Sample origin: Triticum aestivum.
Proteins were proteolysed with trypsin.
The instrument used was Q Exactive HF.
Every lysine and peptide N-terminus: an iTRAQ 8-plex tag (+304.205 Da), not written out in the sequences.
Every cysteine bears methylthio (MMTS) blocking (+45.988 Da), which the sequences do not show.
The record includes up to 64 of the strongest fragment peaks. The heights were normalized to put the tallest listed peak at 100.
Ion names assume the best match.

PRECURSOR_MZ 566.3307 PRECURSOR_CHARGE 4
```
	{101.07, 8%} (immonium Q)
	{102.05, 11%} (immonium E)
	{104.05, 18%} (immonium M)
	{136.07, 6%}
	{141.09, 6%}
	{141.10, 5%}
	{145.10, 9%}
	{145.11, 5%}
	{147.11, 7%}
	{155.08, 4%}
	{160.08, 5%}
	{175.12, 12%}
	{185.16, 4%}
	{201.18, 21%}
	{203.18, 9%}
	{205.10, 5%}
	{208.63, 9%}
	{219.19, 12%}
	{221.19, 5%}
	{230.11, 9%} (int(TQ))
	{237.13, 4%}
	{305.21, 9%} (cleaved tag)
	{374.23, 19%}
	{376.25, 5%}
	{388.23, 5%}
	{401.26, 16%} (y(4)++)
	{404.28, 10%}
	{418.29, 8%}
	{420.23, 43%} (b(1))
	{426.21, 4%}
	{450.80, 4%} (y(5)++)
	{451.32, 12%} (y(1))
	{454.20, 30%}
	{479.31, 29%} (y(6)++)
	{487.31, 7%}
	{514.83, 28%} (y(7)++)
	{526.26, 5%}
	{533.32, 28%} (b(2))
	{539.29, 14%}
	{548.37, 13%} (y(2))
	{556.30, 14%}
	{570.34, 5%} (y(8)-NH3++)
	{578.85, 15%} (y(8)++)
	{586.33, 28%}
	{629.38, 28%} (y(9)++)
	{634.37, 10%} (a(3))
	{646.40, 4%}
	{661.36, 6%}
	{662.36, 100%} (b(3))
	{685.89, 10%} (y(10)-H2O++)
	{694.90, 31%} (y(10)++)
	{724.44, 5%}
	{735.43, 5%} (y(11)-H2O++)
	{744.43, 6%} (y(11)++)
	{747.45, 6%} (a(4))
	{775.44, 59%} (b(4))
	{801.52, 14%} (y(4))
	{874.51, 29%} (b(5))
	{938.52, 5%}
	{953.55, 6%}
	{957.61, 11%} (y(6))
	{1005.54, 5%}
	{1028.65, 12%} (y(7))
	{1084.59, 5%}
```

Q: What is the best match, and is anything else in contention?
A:
* DIELVMTQAGVPRPK [99%]

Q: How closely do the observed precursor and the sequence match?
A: Against the calculated m/z of 566.3330, the error is -4.0 ppm.

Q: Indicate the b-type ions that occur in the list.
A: b1, b2, b3, b4 and b5.

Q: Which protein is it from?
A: NAC-A/B domain-containing protein (LOC123130236, A0A3B5YY70), residues 170 to 184; it is shared, with other genes numbering 2.

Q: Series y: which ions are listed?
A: y1, y2, y4, y5, y6, y7, y8, y9, y10 and y11.